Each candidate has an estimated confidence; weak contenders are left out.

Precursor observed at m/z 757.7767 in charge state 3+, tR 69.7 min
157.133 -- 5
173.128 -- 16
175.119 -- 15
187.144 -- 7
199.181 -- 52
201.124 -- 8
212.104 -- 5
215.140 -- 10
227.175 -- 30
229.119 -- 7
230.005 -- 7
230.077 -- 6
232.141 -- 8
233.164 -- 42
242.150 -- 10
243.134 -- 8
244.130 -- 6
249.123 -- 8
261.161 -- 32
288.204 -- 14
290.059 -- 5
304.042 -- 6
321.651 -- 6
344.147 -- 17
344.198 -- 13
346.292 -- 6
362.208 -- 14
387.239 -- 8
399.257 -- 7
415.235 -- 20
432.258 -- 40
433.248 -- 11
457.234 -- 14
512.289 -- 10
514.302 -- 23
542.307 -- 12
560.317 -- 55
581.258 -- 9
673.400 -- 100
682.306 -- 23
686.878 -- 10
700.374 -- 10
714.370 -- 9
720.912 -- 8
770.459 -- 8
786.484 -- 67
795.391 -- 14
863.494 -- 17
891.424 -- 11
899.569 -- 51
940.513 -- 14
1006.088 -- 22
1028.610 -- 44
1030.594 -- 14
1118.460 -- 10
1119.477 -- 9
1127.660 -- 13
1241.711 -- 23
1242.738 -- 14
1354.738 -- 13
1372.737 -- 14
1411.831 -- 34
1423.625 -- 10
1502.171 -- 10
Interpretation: LFTAIADKGINVELILQSIGR (prob. 99%)
Monoisotopic mass: 2270.2998 Da | Precursor mass error: +3.7 ppm | Matched intensity: 73% | Bonds covered: 15 of 20 | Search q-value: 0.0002 | Taxon: Anaerostipes caccae | Precursor neutral mass: 2270.308 Da | Stretches of unproven order: L1-F2, A6-D7, G9-I10, N11-V12, S18-I19
Peak annotations:
- y1, 175.12
- y2, 232.14
- y4, 432.26
- y5, 560.32
- y6, 673.40
- y7, 786.48
- y8, 899.57
- y9, 1028.61
- y11, 1241.71
- y13, 1411.83
- y14 2+, 770.46
- y16 2+, 863.49
- y19 2+, 1006.09
- b2, 261.16
- b3, 362.21
- b4, 433.25
- b10, 1030.59
- b13, 1372.74
- b13 2+, 686.88
- y5-H2O, 542.31
- b3-H2O, 344.20
- b4-H2O, 415.24
- b13-H2O, 1354.74
- a2, 233.16
- internal-SI-CO, 173.13
- internal-LI-CO, 199.18
- internal-SI, 201.12
- internal-EL-CO, 215.14
- internal-LI, 227.18
- internal-VE, 229.12
- internal-LQ, 242.15
- internal-EL, 243.13
- internal-DK, 244.13
- internal-FT, 249.12

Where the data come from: The study covers Anaerostipes caccae and Pseudoramibacter alactolyticus. The protein sample was treated with trypsin for digestion. The instrument in this experiment was Q Exactive; ions were fragmented by HCD.